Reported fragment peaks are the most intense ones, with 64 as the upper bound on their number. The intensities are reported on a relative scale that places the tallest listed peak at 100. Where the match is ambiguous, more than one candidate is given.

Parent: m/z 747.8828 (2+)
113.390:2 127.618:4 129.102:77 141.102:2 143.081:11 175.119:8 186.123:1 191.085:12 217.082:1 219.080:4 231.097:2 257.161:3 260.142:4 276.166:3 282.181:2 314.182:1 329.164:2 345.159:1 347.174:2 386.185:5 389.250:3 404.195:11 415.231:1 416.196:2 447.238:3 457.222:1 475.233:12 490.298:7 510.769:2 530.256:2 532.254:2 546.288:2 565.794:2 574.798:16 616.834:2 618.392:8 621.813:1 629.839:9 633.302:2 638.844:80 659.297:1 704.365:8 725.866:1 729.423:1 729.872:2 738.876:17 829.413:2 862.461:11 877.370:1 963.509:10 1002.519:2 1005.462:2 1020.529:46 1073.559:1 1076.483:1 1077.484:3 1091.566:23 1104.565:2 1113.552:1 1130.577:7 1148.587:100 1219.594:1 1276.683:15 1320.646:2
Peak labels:
y1 +R	175.12
y2 +T	276.17
y3 +L	389.25
y4 +T	490.30
y5 +K	618.39
y7 +DE	862.46
y8 +T	963.51
y9 +G	1020.53
y9²⁺	510.77
y10 +A	1091.57
y10²⁺	546.29
y11 +G	1148.59
y11²⁺	574.80
y12 +K	1276.68
y12²⁺	638.84
y13²⁺ +M	704.37
b2 +SM	219.08
b3 +K	347.17
b4 +G	404.20
b5 +A	475.23
b6 +G	532.25
b7 +T	633.30
b9 +DE	877.37
b10 +K	1005.46
b12 +TL	1219.59
b13 +T	1320.65
y6-H2O	729.42
y9-H2O	1002.52
y10-H2O	1073.56
y11-H2O	1130.58
y11-H2O²⁺	565.79
y12-H2O²⁺	629.84
b3-H2O	329.16
b4-H2O	386.19
b5-H2O	457.22
a2	191.09
a5	447.24
parent-H2O²⁺	738.88
internal KG	186.12
internal TD	217.08
internal KGA	257.16
internal MK	260.14
internal KGAG	314.18
Top hit: SMKGAGTDEKTLTR (confidence 99%)
Intensity explained: 79%
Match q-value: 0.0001
Taxon: Homo sapiens
Precursor neutral mass: 1493.751 Da

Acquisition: Sampled organism(s): Homo sapiens. Conditions of this sample: material: right atrium biopsy; clinical group: mitral valve regurgitation; fraction: 4. For digestion, trypsin was used. Acquisition: HCD on Q Exactive.